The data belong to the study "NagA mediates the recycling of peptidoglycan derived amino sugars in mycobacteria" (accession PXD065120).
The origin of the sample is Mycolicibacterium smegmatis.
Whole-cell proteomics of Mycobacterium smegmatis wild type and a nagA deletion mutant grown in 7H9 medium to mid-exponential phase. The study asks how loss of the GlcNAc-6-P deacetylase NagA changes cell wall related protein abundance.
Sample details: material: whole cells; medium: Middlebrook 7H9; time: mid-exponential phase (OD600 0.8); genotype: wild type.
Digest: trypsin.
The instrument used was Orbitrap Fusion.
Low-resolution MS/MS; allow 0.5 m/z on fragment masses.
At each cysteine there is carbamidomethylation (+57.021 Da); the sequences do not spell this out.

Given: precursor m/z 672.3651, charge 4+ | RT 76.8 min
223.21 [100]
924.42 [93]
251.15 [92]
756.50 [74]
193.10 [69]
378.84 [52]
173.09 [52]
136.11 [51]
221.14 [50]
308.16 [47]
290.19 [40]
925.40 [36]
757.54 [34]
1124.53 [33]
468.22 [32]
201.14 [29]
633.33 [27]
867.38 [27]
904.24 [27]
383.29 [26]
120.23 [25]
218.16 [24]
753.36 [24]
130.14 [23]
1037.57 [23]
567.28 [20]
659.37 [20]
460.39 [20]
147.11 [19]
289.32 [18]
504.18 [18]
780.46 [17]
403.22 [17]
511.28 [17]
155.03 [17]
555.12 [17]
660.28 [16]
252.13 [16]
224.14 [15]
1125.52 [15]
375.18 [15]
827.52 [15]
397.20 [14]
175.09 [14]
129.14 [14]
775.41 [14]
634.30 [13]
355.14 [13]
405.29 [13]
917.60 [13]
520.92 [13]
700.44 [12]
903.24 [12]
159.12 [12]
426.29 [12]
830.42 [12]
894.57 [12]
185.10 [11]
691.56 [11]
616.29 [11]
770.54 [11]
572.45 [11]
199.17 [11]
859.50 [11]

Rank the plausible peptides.
HIPGVEFTGIVHPGLM(+15.99)GTAPSAGLLAK
Match probability: 98%

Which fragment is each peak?
a2 223.21 | b2 251.15 | y8 756.50 | y8++ 378.84 | y8 isotope 757.54 | y2-NH3 201.14 | b6 633.33 | imm F 120.23 | y2 218.16 | y1-NH3 130.14 | y7 659.37 | y1 147.11 | b5 504.18 | b7 780.46 | y9 827.52 | y1-H2O 129.14 | b6 isotope 634.30 | b4 405.29 | y15++ 700.44 | y4-H2O 426.29 | y6 572.45

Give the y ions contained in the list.
y1, y2, y6, y7, y8, y9 and y15.